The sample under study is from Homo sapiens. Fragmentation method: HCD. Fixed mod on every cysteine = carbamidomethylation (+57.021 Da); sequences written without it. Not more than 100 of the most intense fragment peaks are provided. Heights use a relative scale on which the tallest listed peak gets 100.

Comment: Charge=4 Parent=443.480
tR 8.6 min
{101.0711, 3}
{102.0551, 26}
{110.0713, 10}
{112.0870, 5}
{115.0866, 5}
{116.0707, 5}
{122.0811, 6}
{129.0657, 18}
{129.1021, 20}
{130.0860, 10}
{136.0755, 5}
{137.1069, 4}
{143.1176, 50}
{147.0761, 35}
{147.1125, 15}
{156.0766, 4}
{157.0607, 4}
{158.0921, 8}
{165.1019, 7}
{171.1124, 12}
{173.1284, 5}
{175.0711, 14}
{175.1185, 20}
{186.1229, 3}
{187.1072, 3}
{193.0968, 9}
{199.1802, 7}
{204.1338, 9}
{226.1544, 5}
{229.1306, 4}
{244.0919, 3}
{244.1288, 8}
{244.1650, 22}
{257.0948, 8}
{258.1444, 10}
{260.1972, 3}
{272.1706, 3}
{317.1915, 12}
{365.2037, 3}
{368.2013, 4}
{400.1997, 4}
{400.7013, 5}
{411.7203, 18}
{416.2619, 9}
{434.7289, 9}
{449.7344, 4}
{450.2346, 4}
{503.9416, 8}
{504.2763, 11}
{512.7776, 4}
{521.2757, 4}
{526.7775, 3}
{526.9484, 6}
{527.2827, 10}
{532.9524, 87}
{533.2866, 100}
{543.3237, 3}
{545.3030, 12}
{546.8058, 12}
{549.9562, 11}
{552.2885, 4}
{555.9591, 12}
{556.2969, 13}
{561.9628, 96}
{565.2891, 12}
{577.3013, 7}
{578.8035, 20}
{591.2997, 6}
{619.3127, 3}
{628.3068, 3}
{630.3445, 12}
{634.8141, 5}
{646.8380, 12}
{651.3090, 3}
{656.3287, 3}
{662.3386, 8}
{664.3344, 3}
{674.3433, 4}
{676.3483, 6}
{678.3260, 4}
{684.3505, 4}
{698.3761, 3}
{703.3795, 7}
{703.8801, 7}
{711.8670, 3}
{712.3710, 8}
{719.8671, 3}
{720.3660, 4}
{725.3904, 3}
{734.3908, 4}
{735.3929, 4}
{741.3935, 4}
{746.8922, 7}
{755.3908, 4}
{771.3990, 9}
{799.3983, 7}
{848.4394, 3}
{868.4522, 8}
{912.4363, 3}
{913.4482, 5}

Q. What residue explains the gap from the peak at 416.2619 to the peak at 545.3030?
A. The match is glutamate (E): gap 129.0411, residue mass 129.0426.

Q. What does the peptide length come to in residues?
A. Peptide length = 16 residues.

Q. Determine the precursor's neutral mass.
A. 1769.891 Da [(m/z − 1.00728) × 4].

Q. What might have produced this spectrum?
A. SSSSIRERPPEEVAAR (90%)

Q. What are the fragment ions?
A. 102.0551 is imm E; 112.0870 is imm R-NH3; 147.0761 is a2; 157.0607 is b2-H2O; 158.0921 is y1-NH3; 175.0711 is b2; 175.1185 is y1; 229.1306 is y2-NH3; 244.0919 is b3-H2O; 317.1915 is y3; 416.2619 is y4; 434.7289 is y8^2; 503.9416 is y13^3; 504.2763 is y13^3 13C; 512.7776 is y9^2; 532.9524 is y14^3; 533.2866 is y14^3 13C; 545.3030 is y5; 561.9628 is y15^3; 577.3013 is y10^2; 646.8380 is y11-NH3^2; 656.3287 is y6-H2O; 674.3433 is y6; 678.3260 is b12^2; 703.3795 is y12-NH3^2; 703.8801 is y12-NH3^2 13C; 746.8922 is y13-NH3^2; 771.3990 is y7; 868.4522 is y8

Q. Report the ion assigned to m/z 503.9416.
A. The ion observed at m/z 503.9416 is y13^3. It represents the last 13 residues (SIRERPPEEVAAR), charge 3+.